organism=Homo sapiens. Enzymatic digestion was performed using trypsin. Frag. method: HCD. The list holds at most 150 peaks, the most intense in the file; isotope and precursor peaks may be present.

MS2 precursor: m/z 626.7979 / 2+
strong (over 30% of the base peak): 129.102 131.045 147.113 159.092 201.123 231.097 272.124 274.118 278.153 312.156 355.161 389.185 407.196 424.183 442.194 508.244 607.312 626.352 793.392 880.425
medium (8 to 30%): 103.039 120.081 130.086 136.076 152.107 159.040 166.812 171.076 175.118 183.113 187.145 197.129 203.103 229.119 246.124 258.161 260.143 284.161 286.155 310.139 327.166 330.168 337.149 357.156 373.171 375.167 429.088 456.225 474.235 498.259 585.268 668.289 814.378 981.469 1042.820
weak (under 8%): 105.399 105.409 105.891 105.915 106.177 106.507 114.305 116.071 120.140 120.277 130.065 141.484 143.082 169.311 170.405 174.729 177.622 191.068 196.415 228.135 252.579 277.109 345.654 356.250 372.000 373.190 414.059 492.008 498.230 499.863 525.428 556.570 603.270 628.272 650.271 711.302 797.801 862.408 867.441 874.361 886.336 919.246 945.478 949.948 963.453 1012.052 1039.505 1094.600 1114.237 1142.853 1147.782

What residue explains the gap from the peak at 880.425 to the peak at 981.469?
The residue matching the gap of 101.044 is threonine (T), residue mass 101.048.

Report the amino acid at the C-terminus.
Lysine (K).

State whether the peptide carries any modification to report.
Affirmative: carbamylation on the N-terminus.

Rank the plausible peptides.
[Carbamyl]-DLTSWVTEMK (confidence 0.99)

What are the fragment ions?
147.113 y1+, 278.153 y2+, 407.196 y3+, 508.244 y4+, 607.312 y5+, 793.392 y6+, 880.425 y7+, 981.469 y8+, 159.040 b1+, 272.124 b2+, 373.171 b3+, 129.102 y1-H2O+, 130.086 y1-NH3+, 260.143 y2-H2O+, 389.185 y3-H2O+, 862.408 y7-H2O+, 963.453 y8-H2O+, 355.161 b3-H2O+, 442.194 b4-H2O+, 131.045 a1+, 183.113 VT-H2O internal, 201.123 VT internal, 203.103 TE-CO internal, 231.097 TE internal, 246.124 SW-CO internal, 258.161 WV-CO internal, 274.118 SW internal, 286.155 WV internal, 312.156 VTE-H2O internal, 330.168 VTE internal, 357.156 TSW-H2O internal, 373.190 SWV internal, 375.167 TSW internal, 474.235 TSWV internal, 159.092 Imm-W

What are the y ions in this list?
y1, y2, y3, y4, y5, y6, y7 and y8.

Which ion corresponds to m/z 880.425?
The peak at m/z 880.425 is assigned to y7+, which represents the last 7 residues (SWVTEMK), charge 1+.

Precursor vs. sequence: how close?
m/z (calc) = 626.7975; error = +0.6 ppm.

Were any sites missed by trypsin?
The peptide contains none.